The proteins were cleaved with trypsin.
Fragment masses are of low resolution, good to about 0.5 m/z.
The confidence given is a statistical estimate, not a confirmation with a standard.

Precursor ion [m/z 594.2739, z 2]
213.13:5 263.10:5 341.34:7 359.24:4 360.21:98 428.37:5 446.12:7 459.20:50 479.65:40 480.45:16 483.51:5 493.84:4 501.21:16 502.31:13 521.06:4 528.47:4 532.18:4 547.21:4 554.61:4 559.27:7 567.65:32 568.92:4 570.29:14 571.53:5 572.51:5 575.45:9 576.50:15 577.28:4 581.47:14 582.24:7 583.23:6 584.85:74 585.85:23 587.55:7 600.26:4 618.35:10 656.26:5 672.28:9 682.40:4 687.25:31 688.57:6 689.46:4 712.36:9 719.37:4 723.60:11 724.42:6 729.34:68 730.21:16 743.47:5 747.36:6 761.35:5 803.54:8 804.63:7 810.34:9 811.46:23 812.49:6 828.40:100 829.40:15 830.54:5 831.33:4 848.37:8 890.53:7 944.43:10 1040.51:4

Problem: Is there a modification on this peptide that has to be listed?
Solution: Modifications to report: none.

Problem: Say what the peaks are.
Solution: y2 +DE (263.10); y3 +P (360.21); y4 +V (459.20); y6 +VE (687.25); b5 (501.21); b6 +V (600.26); b7 +E (729.34); b8 +V (828.40); b10 +PD (1040.51); y5-H2O (570.29); b7-NH3 (712.36); b8-H2O (810.34); b8-NH3 (811.46); precursor-H2O^2 (584.85); b7 isotope (730.21); b8-NH3 isotope (812.49); b8 isotope (829.40)

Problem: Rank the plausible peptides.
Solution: INSGEVEVPDE, probability 0.99

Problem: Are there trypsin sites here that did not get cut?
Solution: Count: 0.

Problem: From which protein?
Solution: Large ribosomal subunit protein uL11 (A0A8W8N1Z8), residues 155 to 165.

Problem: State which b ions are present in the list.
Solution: b5, b6, b7, b8 and b10.

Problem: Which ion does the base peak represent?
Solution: m/z 828.40 represents b8, namely the first 8 residues (INSGEVEV), charge 1+.